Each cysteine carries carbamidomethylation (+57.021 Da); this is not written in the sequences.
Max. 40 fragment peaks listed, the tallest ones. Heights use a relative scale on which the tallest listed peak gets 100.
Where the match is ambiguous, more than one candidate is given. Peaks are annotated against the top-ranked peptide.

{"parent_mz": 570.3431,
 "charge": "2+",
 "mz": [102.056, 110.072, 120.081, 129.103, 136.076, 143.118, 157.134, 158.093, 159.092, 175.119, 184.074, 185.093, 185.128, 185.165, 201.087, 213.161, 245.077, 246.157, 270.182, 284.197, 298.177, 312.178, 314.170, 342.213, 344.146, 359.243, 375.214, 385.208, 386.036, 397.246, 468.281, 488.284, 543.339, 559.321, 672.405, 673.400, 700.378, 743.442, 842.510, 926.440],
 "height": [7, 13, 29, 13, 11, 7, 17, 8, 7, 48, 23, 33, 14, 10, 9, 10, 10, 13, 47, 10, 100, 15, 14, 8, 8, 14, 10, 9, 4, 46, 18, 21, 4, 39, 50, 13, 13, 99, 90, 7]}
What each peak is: {"175.119": "y1 +R", "246.157": "y2 +A", "359.243": "y3 +L", "488.284": "y4 +E", "559.321": "y5 +A", "672.405": "y6 +I", "743.442": "y7 +A", "842.510": "y8 +V", "185.093": "b2 +[Acetyl]-AA", "298.177": "b3 +I", "397.246": "b4 +V", "468.281": "b5 +A", "158.093": "y1-NH3", "342.213": "y3-NH3", "270.182": "a3", "157.134": "AI-CO internal", "185.128": "AI internal", "185.165": "IV-CO internal", "201.087": "AE internal", "213.161": "IV internal", "284.197": "AIV internal", "314.170": "IAE internal", "385.208": "AIAE internal", "102.056": "Imm-E"}
Rank 1: [Acetyl]-AAIVAIAELAR
ID confidence: secure
Modified residues: acetylation on the N-terminus | Chemical formula: C51H90N14O15 | Error: +0.6 ppm | Cleavages seen: 9 of 10 | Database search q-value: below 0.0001 | Protein's organism: Neurospora crassa | Order not shown by the fragments: A1-A2

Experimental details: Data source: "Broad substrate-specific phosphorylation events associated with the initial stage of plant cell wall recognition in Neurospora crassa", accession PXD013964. Species of origin: Neurospora crassa. Recorded for this sample: strain: FGSC 2489; genotype: wild type; medium: Vogel's salts, pre-grown on 2% sucrose; treatment: D-galacturonic acid + L-rhamnose; dose: 1 mM each; time: 2 minute. Cleavage enzyme: trypsin. For these measurements the instrument was Q Exactive.